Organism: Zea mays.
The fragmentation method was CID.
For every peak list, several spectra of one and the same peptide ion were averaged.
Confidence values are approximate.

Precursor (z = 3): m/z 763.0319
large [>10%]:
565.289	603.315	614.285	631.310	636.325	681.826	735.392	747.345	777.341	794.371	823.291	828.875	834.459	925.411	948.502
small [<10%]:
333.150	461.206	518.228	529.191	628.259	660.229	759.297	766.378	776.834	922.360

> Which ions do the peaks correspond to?
565.289 y5, 636.325 y6 +A, 735.392 y7 +V, 834.459 y8 +V, 948.502 y9 +N, 681.826 y15(2+), 747.345 y16(2+) +M, 828.875 y17(2+) +Y, 333.150 b3 +GFQ, 461.206 b4 +Q, 518.228 b5 +G, 631.310 b6 +L, 794.371 b7 +Y, 925.411 b8 +M, 614.285 b6-NH3, 777.341 b7-NH3, 603.315 a6, 766.378 a7

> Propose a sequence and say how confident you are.
GFQQGLYMGN[+0.9840]GGGANVVAPGYTK, probability 98%

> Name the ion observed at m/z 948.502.
The m/z 948.502 peak is y9, meaning the last 9 residues (NVVAPGYTK), charge 1+.

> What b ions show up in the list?
b3, b4, b5, b6, b7 and b8.

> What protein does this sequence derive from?
Aquaporin PIP1-2 (PIP1-2, Q9XF59), residues 155 to 177 (other genes whose proteins hold it: 1).